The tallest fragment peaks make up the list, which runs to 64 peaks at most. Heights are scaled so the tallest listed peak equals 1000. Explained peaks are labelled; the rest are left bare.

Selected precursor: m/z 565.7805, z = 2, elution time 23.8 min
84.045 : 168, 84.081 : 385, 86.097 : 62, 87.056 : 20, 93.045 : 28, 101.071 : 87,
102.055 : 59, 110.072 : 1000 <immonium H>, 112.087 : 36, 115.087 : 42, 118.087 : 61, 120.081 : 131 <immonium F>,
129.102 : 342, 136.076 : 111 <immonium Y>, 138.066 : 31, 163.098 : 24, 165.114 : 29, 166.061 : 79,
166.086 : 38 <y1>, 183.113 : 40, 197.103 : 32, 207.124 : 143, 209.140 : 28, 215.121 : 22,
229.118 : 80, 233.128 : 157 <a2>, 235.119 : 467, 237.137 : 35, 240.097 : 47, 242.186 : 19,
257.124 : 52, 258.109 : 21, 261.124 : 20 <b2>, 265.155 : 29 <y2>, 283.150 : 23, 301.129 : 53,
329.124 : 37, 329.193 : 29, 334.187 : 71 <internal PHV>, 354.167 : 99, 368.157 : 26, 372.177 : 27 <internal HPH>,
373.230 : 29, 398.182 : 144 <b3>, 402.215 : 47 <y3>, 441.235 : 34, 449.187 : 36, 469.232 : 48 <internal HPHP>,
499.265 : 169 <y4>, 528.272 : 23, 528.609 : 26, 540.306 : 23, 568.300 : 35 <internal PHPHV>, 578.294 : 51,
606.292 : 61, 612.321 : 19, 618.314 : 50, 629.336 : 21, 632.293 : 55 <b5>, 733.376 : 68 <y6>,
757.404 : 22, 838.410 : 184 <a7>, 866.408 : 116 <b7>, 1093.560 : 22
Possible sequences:
#1 PYHPHPHVF [99%]
Chemical formula: C56H71N15O11; Precursor error: +0.6 ppm; Matched intensity: 44%; Bond coverage: 6 of 8; Protein match: Forkhead box protein N3 (FOXN3, O00409); Protein's organism: Homo sapiens; Observed mass: 1129.546 Da; Order taken from the database: P1-Y2, P4-H5

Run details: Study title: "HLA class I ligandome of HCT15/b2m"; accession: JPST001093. The sample was sourced from Homo sapiens. Digestion protocol: none (no protease). Data acquired on Q Exactive.